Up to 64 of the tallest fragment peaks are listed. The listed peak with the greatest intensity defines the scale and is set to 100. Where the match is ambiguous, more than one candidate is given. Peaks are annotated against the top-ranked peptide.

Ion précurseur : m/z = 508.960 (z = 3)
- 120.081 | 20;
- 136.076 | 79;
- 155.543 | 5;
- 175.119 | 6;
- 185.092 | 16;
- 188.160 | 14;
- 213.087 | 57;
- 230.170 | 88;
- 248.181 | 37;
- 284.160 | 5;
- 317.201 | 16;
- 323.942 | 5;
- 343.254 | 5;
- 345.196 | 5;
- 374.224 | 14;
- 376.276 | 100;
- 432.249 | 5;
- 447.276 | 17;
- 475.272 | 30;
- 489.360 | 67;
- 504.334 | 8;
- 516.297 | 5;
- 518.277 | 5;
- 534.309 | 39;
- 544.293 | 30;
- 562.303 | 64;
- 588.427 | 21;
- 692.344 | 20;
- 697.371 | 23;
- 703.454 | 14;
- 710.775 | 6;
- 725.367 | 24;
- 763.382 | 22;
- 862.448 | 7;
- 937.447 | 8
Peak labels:
376.276	y1
489.360	y2
588.427	y3
703.454	y4
317.201	b1
374.224	b2
475.272	b3
562.303	b4
725.367	b5
937.447	b7
544.293	b4-H2O
447.276	a3
534.309	a4
697.371	a5
185.092	int. PD-CO
213.087	int. PD
136.076	immonium Y
230.170	whole tag
Putative IDs: {"[+229.1629]-SGTSYPDVLK[+229.1629]": "confident"}
PTMs: a TMT 6/10/11-plex tag on the N-terminus and a TMT 6/10/11-plex tag on K10
Molecular formula: C63[13C]8H115N13[15N]2O21
Matched intensity: 80%
Backbone bonds with an ion: 9 of 9
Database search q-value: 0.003
Observed mass: 1523.858 Da
Cleavage: one end was not made by the enzyme
Order taken from the database: none

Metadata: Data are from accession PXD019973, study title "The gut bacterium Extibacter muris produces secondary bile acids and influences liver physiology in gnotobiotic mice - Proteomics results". Material from Mus musculus was analysed. Conditions of this sample: material: liver. Enzymatic digestion was performed using trypsin. The measurements were made on Q Exactive HF.